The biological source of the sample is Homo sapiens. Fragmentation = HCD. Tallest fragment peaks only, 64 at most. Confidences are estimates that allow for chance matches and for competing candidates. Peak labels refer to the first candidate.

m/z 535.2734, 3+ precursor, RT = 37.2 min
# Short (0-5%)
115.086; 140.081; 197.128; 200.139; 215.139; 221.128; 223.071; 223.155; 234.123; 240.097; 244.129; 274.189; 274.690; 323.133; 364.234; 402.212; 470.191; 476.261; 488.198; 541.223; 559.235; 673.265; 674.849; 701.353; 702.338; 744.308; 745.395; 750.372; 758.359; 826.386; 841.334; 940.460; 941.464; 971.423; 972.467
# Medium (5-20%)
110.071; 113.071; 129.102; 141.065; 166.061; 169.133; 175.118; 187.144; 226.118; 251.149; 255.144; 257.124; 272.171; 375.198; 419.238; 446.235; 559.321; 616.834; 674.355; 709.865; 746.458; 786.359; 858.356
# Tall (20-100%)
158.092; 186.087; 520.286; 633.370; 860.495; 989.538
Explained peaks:
175.118: y1
272.171: y2
419.238: y3
520.286: y4
633.370: y5
746.458: y6
860.495: y7
989.538: y8
559.321: y9²⁺
616.834: y10²⁺
709.865: y12²⁺
186.087: b2
257.124: b3
744.308: b7
858.356: b8
255.144: y2-NH3
402.212: y3-NH3
701.353: y12-NH3²⁺
240.097: b3-NH3
841.334: b8-NH3
158.092: a2
187.144: int. IT-CO
197.128: int. IT-H2O
215.139: int. IT
244.129: int. DK
488.198: int. DDKE
Assignment: NAADDKENLITFPR
How sure: 0.99
Lower-ranked matches: none in contention
Modifications: none
Elemental formula: C69H110N20O24
Theoretical neutral mass: 1602.8002 Da
Mass error: -1.1 ppm
Bond coverage: 12 of 13
Source protein: Acetyl-coenzyme A thioesterase (ACOT12, Q8WYK0)
Protein's organism: Homo sapiens
Neutral mass: 1602.798 Da